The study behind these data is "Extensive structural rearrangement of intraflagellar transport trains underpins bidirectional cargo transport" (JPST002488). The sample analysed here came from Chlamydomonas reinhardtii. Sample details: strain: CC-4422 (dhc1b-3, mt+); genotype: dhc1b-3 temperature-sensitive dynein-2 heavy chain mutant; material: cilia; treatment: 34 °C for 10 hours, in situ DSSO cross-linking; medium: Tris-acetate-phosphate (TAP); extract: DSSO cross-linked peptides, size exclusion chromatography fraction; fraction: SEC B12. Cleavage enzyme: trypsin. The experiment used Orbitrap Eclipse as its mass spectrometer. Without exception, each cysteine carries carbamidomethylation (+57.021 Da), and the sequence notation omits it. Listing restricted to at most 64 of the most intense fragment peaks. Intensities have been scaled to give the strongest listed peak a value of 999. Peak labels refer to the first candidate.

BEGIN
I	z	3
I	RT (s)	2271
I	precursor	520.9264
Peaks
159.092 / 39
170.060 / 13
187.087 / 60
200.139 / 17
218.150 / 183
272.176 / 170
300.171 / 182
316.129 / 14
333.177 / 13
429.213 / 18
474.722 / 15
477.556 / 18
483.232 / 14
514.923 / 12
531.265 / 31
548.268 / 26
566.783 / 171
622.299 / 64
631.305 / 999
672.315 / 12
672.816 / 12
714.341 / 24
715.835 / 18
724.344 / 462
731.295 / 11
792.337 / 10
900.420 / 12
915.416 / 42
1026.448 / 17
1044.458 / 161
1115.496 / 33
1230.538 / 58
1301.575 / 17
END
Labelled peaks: y2 +AK at 218.150; y3 +D at 333.177; y5 +NT at 548.268; y7 +ED at 792.337; y8(2+) +R at 474.722; y9(2+) +I at 531.265; y10(2+) +A at 566.783; y11(2+) +E at 631.305; y12(2+) +W at 724.344; y12(3+) at 483.232; b2 +LW at 300.171; b3 +E at 429.213; b11(2+) at 672.315; y2-18 at 200.139; y11-18(2+) at 622.299; y12-17(2+) at 715.835; a2 at 272.176; p-18(3+) at 514.923; int WE at 316.129; immonium W at 159.092; b11(2+) 13C at 672.816
Rank 1: LWEAIREDNTDAK, 99%
Mods: none
Formula: C67H105N19O24
Precursor error: -0.4 ppm
Intensity explained: 84%
Protein: AAA+ ATPase domain-containing protein (CHLRE_02g107350v5, A0A2K3E2Q0)
Residues: 4300-4312
Protein's organism: Chlamydomonas reinhardtii
Residues whose order the peaks leave open: E7-D8, N9-T10, A12-K13